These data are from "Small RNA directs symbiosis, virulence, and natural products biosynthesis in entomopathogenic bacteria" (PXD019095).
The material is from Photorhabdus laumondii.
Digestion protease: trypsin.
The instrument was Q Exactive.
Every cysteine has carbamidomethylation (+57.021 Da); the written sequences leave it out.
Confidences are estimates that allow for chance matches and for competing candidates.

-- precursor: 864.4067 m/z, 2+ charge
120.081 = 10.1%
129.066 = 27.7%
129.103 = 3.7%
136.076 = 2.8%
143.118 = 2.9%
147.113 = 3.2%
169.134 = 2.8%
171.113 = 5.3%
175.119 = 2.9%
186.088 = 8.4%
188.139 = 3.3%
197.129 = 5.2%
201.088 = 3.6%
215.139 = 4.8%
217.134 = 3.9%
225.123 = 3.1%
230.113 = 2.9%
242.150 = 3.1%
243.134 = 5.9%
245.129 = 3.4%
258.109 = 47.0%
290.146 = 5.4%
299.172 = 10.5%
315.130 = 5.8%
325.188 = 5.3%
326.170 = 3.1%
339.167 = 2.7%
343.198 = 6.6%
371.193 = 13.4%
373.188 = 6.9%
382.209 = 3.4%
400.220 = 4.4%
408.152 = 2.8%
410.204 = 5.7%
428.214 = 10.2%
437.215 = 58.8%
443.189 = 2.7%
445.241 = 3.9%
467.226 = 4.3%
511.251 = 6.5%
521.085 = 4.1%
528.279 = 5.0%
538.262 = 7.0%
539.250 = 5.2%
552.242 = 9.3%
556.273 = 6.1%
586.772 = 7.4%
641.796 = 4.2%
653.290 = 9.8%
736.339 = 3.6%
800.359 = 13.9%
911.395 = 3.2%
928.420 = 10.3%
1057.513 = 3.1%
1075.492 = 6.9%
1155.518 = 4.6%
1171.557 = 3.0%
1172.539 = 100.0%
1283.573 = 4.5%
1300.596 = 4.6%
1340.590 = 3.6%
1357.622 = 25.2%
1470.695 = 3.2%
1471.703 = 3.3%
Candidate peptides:
1. GAELGQPFQFTN[+0.9840]FRD: confident
Mods: deamidation on N12
Molecular formula: C78H110N20O25
Calculated mass: 1726.7951 Da
Precursor mass error: +2.2 ppm
Share of listed intensity explained: 82%
Protein: Nucleotide-binding protein plu3881 (plu3881, Q7N0K1)
Residues: 149-163
Neutral mass: 1726.799 Da
Fragment ions: 290.146 y2, 437.215 y3, 552.242 y4, 653.290 y5, 800.359 y6, 1172.539 y9, 586.772 y9(2+), 1300.596 y10, 1357.622 y11, 1470.695 y12, 129.066 b2, 258.109 b3, 371.193 b4, 428.214 b5, 556.273 b6, 1155.518 y9-NH3, 1283.573 y10-NH3, 641.796 y10-H2O(2+), 1340.590 y11-NH3, 410.204 b5-H2O, 539.250 b6-NH3, 1057.513 b10-H2O, 230.113 a3, 343.198 a4, 400.220 a5, 528.279 a6, 143.118 LG-CO internal, 171.113 LG internal, 186.088 GQ internal, 201.088 AE internal, 215.139 EL-CO internal, 217.134 PF-CO internal, 225.123 EL-H2O internal, 243.134 EL internal, 245.129 PF internal, 299.172 LGQ internal, 373.188 QPF internal, 736.339 PFQFTN[+0.9840] internal, 120.081 immonium F, 1471.703 y12 M+1